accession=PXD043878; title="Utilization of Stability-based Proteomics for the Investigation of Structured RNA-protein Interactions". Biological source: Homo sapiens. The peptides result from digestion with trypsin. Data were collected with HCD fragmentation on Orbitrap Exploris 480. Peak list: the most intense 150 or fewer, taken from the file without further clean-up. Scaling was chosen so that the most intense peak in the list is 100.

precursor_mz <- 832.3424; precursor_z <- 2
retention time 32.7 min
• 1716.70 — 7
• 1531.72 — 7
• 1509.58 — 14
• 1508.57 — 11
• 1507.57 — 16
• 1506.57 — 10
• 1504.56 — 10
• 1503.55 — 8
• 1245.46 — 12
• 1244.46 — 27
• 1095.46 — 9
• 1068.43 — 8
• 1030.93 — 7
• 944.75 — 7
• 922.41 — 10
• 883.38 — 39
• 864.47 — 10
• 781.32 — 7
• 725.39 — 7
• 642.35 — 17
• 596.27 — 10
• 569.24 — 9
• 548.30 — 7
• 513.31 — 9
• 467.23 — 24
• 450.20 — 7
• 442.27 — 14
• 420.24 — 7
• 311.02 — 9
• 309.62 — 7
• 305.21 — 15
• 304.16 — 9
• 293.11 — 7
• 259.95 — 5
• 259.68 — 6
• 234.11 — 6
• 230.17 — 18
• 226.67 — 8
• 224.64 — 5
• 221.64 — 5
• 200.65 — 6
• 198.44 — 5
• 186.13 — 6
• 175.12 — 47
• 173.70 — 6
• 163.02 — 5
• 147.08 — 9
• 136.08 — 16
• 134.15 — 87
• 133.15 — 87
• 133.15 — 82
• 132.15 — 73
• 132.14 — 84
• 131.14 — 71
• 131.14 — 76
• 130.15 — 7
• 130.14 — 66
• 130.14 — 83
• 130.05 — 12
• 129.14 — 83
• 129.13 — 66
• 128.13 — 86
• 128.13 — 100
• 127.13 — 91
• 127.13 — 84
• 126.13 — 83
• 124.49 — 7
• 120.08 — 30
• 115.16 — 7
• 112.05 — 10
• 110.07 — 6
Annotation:
175.12: y1 +R
304.16: y2 +E
467.23: y3 +Y
596.27: y4 +E
883.38: y7 +SAE
1095.46: y9 +PD
1244.46: y10 +C[Methylthio]
420.24: b1 +[TMTpro]-D
569.24: b2 +C[Methylthio]
781.32: b4 +PD
1068.43: b7 +SAE
450.20: y3-NH3
136.08: imm(Y)
305.21: cleaved tag
126.13: reporter
127.13: reporter
127.13: reporter
128.13: reporter
128.13: reporter
129.13: reporter
129.14: reporter
130.14: reporter
130.14: reporter
130.15: reporter
131.14: reporter
131.14: reporter
132.14: reporter
132.15: reporter
133.15: reporter
133.15: reporter
134.15: reporter
1245.46: y10 13C
Best match: [TMTpro]-DC[Methylthio]PDSAEEYER [confident]
Mods: a TMTpro tag on the N-terminus and methylthio (MMTS) blocking on C2 | Monoisotopic mass: 1662.6826 Da | Error: -7.4 ppm | Matched intensity: 81% | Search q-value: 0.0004 | Source protein: Cytoplasmic FMR1-interacting protein 1 (CYFIP1, Q7L576) | Location: 427-437 | Protein's organism: Homo sapiens | Measured neutral mass: 1662.670 Da | Order not fixed by the main ion series: P3-D4, S5-E7